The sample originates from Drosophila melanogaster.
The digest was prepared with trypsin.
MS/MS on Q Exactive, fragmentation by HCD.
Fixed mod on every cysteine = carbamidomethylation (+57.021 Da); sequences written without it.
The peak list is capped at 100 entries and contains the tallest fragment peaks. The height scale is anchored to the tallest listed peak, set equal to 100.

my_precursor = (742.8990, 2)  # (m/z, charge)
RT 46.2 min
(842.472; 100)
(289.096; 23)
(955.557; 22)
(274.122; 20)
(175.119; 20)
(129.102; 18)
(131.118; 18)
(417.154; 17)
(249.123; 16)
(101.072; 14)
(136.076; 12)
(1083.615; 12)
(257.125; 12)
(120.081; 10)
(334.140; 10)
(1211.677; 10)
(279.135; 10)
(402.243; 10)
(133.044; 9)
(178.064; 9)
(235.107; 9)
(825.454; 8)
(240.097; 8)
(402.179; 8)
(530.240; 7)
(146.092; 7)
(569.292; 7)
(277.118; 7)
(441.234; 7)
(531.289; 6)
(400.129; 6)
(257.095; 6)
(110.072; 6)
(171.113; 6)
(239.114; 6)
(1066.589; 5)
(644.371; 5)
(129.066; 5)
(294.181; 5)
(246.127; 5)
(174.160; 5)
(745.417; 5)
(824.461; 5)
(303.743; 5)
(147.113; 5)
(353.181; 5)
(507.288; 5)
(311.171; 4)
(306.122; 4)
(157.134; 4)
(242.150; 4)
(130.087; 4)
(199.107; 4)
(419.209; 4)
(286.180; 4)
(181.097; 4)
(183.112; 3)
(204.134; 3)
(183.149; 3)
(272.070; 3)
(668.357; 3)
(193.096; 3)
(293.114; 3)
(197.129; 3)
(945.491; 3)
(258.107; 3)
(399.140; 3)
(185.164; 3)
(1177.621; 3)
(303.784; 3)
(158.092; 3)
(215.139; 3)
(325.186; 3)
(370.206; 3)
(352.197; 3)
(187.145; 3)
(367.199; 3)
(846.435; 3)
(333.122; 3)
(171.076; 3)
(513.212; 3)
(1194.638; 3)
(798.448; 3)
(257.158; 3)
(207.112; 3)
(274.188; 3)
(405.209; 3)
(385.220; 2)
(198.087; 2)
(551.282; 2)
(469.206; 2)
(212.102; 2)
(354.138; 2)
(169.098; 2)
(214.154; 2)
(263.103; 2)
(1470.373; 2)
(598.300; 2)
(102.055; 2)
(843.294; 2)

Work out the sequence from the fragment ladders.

The neutral mass is 1483.783 Da for the 2+ precursor at m/z 742.8990.

y ladder, read from the C-terminal end, beginning with water plus a proton (19.018):
y1 175.119: +156.101 = R
y2 274.188: +99.069 = V
y3 402.243: +128.055 = Q
y4 531.289: +129.046 = E
y5 644.371: +113.082 = L/I
y6 745.417: +101.046 = T
y7 842.472: +97.055 = P
y8 955.557: +113.085 = L/I
y9 1083.615: +128.058 = Q
y10 1211.677: +128.062 = Q
Subtracting the last y ion from MH+: 273.11 = a gap that fits C(+57.02) + L/I, or S + W (order open)

The b ladder begins at 1.007 (a proton) and is read from the N-terminus:
b2 274.122: +273.115 = a gap that fits C(+57.02) + L/I, or S + W (order open)
b3 402.179: +128.057 = Q
b4 530.240: +128.061 = Q

Reading, N- to C-terminus: [273.115 Da]QQLPTLEQVR (unresolved stretches are given as masses). Mass does not tell L from I, so L stands for either.

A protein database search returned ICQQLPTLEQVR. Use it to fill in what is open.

The gap of 273.115 is IC[Carbamidomethyl], calculated 273.115.
The peptide's calculated mass is 1483.782 Da.

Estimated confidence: near certain, 99%
Peak annotations: 175.12 = y1, 274.19 = y2, 402.24 = y3, 531.29 = y4, 644.37 = y5, 745.42 = y6, 842.47 = y7, 955.56 = y8, 1083.62 = y9, 1211.68 = y10, 274.12 = b2, 402.18 = b3, 530.24 = b4, 158.09 = y1-NH3, 257.16 = y2-NH3, 385.22 = y3-NH3, 824.46 = y7-H2O, 825.45 = y7-NH3, 1066.59 = y9-NH3, 1194.64 = y10-NH3, 513.21 = b4-NH3, 246.13 = a2, 370.21 = internal QQL, 417.15 = internal CQQ, 441.23 = internal PTLE, 569.29 = internal PTLEQ, 668.36 = internal PTLEQV, 101.07 = immonium Q, 102.06 = immonium E, 133.04 = immonium C(cam)